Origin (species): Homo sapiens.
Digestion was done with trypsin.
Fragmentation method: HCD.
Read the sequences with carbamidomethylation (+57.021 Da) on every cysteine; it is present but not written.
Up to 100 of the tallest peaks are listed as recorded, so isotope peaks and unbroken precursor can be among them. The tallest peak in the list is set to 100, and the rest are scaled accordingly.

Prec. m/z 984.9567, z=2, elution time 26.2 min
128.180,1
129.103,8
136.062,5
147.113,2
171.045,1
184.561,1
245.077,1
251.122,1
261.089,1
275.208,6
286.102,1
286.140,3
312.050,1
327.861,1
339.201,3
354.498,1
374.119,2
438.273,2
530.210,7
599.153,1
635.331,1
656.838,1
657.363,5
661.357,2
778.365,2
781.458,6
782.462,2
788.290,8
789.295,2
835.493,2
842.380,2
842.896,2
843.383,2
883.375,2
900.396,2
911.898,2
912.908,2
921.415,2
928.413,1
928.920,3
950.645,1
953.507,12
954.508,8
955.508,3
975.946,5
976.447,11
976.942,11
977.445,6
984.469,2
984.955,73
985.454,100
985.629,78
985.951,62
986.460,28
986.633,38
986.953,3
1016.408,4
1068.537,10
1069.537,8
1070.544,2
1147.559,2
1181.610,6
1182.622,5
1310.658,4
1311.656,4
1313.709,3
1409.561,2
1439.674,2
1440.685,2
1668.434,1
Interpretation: LGDEDEEIDGDTNKYKK, probability 0.99
Chemical formula: C82H129N21O35
Error: +1.4 ppm
Explained intensity: 70%
Bond coverage: 11 of 16
From protein: DNA polymerase alpha catalytic subunit (POLA1, P09884)
Protein positions: 816-832
Order taken from the database: G2-D3, E4-D5, G10-D11, T12-K14
Marked peaks:
- 147.11: y1
- 275.21: y2
- 438.27: y3
- 781.46: y6
- 953.51: y8
- 1068.54: y9
- 1181.61: y10
- 1310.66: y11
- 928.41: y16^2+
- 286.14: b3
- 530.21: b5
- 788.29: b7
- 1016.41: b9
- 911.90: b16^2+
- 129.10: y1-18
- 883.38: b8-18
- 975.95: precursor-18^2+
- 976.45: precursor-17^2+
- 984.96: precursor^2+
- 245.08: internal DE
- 374.12: internal EDE
- 782.46: y6 isotope
- 789.30: b7 isotope
- 928.92: y16^2+ isotope
- 954.51: y8 isotope
- 955.51: y8 2nd isotope
- 976.94: precursor-17^2+ isotope
- 977.45: precursor-17^2+ 2nd isotope
- 985.45: precursor^2+ isotope
- 985.95: precursor^2+ 2nd isotope
- 986.46: precursor^2+ 3rd isotope
- 1069.54: y9 isotope
- 1070.54: y9 2nd isotope
- 1182.62: y10 isotope
- 1311.66: y11 isotope